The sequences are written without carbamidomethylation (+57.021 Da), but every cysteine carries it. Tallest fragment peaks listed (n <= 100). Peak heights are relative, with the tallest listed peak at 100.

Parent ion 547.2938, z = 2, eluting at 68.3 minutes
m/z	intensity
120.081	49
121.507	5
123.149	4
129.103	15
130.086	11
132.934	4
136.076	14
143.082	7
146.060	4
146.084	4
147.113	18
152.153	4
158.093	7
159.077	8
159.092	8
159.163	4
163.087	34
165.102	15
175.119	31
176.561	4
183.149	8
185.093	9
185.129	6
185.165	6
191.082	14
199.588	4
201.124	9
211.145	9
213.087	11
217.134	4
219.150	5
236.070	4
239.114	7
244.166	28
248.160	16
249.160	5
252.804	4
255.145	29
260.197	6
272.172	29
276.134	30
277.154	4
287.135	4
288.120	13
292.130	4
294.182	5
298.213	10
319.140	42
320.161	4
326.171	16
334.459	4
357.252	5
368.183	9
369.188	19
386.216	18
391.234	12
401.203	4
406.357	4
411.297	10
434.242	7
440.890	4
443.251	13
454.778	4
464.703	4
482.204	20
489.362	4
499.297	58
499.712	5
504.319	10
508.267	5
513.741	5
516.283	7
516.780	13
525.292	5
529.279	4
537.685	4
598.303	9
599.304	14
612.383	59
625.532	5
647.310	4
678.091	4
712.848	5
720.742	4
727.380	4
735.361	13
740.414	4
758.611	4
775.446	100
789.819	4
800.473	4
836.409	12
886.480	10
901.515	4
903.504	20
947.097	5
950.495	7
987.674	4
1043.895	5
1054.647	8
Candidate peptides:
  [Carbamyl]-FQYILNPR - good, 95%
Chemical formula: C51H76N14O13 | Explained intensity: 48% | Cleavages seen: 7 of 7 | Order taken from the database: none
Matched peaks: imm. F 120.081 | imm. Y 136.076 | y1-NH3+ 158.093 | a1+ 163.087 | y1+ 175.119 | b1+ 191.082 | int YI-CO 249.160 | y2-NH3+ 255.145 | y2+ 272.172 | int YI 277.154 | int QY 292.130 | b2+ 319.140 | y3-NH3+ 369.188 | y3+ 386.216 | b3+ 482.204 | y4+ 499.297 | y5+ 612.383 | y6+ 775.446 | y7-NH3+ 886.480 | y7+ 903.504

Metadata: The sample material stems from Homo sapiens. Proteins were digested with trypsin. MS/MS fragmentation: HCD.